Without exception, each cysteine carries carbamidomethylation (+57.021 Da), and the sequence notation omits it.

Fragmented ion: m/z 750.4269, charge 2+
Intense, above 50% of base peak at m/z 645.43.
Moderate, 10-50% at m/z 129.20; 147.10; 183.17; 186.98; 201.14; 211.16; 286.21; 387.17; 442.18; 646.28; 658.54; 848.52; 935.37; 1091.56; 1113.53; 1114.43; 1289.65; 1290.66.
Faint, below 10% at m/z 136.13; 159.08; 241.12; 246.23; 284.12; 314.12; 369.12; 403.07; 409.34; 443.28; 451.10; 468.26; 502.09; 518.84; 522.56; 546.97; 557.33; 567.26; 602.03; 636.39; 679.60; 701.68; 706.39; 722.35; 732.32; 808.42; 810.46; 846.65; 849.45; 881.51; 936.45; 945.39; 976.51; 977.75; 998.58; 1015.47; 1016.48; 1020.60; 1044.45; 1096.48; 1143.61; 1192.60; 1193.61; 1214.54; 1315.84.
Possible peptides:
#1 [+26.0157]-ALPTDKPLASAYVK: fairly high
PTMs: an acetaldehyde adduct on the N-terminus
Calculated monoisotopic mass: 1498.8395 Da
Precursor mass error: -0.2 ppm
Share of listed intensity explained: 45%
Cleavages seen: 8 of 13
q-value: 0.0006
Observed mass: 1498.839 Da
Order taken from the database: A1-L2, T4-D5, P7-A9, A11-Y12
Annotation: 645.43 y12++, 1289.65 y12, 848.52 y8, 183.17 a2, 1290.66 y12 iso1, 147.10 y1, 211.16 b2, 129.20 y1-H2O, 1091.56 y10 or b11, 136.13 imm. Y, 849.45 y8 iso1, 732.32 b7-NH3, 976.51 y9, 1192.60 y11, 567.26 y5, 246.23 y2, 1020.60 b10, 1193.61 y11 iso1

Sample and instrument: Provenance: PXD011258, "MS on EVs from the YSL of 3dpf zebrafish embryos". The sample was sourced from Danio rerio. Sample conditions: material: extracellular vesicles. Proteolysis was carried out with trypsin. The peptide ions were fragmented by HCD; the mass spectrometer was LTQ Orbitrap. Fragments were measured at unit resolution, so match them within 0.5 m/z.